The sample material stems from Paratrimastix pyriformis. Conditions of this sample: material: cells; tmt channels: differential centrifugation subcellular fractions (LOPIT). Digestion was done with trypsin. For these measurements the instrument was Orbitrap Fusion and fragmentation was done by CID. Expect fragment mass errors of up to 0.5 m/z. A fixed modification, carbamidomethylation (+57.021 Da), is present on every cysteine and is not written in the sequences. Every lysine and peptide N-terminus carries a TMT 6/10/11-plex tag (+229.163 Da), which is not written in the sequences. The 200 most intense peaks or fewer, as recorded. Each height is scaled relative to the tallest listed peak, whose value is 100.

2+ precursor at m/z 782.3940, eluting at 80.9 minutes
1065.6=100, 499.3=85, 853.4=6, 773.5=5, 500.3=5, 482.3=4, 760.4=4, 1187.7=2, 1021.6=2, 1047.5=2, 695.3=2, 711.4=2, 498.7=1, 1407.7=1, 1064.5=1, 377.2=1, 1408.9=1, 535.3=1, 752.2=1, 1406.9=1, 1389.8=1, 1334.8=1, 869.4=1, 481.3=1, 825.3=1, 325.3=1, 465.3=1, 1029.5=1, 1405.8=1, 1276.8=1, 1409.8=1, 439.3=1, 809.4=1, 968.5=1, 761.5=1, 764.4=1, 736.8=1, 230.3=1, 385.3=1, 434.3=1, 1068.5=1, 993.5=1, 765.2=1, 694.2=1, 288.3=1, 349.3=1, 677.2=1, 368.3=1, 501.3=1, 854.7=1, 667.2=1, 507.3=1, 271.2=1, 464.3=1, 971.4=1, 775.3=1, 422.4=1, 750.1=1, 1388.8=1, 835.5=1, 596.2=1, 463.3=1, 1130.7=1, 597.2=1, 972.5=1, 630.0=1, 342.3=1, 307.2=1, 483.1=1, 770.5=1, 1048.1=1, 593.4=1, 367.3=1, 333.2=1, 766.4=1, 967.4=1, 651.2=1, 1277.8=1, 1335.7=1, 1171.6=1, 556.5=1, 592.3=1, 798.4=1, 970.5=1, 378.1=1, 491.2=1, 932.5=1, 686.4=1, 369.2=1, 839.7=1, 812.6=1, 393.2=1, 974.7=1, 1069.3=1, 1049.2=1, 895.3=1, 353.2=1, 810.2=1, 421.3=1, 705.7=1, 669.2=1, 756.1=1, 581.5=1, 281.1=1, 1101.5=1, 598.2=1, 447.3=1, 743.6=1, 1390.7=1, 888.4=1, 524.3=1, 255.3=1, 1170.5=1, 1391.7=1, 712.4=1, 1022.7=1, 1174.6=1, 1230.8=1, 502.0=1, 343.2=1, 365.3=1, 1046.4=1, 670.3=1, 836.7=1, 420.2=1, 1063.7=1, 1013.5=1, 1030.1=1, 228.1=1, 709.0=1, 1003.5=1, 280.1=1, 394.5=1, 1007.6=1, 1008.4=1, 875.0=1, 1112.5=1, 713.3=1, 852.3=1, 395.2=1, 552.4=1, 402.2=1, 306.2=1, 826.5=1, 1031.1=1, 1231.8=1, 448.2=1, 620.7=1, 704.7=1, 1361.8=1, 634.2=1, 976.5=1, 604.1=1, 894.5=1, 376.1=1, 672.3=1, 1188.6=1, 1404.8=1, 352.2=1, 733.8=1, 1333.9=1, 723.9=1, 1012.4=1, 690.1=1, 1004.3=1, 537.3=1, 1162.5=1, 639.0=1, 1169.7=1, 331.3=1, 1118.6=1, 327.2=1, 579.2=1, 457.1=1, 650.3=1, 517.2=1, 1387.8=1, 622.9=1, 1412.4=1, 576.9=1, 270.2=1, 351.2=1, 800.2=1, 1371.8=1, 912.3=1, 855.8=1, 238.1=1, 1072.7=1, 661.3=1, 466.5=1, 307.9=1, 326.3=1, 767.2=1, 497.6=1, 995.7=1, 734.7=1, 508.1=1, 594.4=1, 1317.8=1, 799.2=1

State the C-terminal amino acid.
Residue: arginine (R).

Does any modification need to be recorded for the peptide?
No, nothing to report.

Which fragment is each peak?
482.3 is y4-NH3 | 483.1 is y4-NH3 isotope | 499.3 is y4 | 500.3 is y4 isotope | 773.5 is prec-H2O++ | 853.4 is b6 | 1065.6 is b8 | 1187.7 is y11 | 1188.6 is y11 isotope

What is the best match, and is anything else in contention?
FGTCGTPDPNLR
Confidence: 99%

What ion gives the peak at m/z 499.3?
The ion at m/z 499.3 is y4, corresponding to the last 4 residues (PNLR), charge 1+.

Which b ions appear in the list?
b6 and b8.